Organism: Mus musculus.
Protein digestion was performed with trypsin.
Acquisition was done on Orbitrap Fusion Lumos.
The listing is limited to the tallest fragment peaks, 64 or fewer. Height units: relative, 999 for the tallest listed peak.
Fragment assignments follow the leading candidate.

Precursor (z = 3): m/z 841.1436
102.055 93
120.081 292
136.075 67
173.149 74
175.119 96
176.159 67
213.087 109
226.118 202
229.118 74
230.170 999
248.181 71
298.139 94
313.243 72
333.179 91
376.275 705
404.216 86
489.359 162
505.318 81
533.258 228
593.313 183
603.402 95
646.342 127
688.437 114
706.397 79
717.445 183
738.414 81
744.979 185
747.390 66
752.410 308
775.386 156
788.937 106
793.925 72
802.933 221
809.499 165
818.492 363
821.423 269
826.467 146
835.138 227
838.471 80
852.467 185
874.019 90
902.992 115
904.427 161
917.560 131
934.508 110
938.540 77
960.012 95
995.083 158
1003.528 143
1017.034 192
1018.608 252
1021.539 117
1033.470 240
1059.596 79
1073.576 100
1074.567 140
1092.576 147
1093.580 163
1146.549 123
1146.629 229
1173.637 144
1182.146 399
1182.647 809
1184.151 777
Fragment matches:
376.275 y1
489.359 y2
603.402 y3
717.445 y4
818.492 y5
917.560 y6
1018.608 y7
688.437 y8²⁺
744.979 y9²⁺
809.499 y10²⁺
874.019 y11²⁺
938.540 y12²⁺
995.083 y13²⁺
1059.596 y14²⁺
333.179 b1
404.216 b2
533.258 b3
646.342 b4
775.386 b5
904.427 b6
1033.470 b7
1146.549 b8
752.410 b9²⁺
802.933 b10²⁺
852.467 b11²⁺
902.992 b12²⁺
960.012 b13²⁺
1017.034 b14²⁺
1073.576 b15²⁺
793.925 b10-H2O²⁺
747.390 a5
835.138 prec-H2O³⁺
102.055 imm(E)
230.170 whole tag
Best hit: [TMT6plex]-CAELEEELK[TMT6plex]TVTNNLK[TMT6plex] (confidence 99%)
Mods: a TMT 6/10/11-plex tag on the N-terminus, a TMT 6/10/11-plex tag on K9 and a TMT 6/10/11-plex tag on K16
Share of listed intensity explained: 55%
Cleavages seen: 15 of 15
From protein: Tropomyosin alpha-1 chain (Tpm1, P58771)
Residues: 190-205
Species: Mus musculus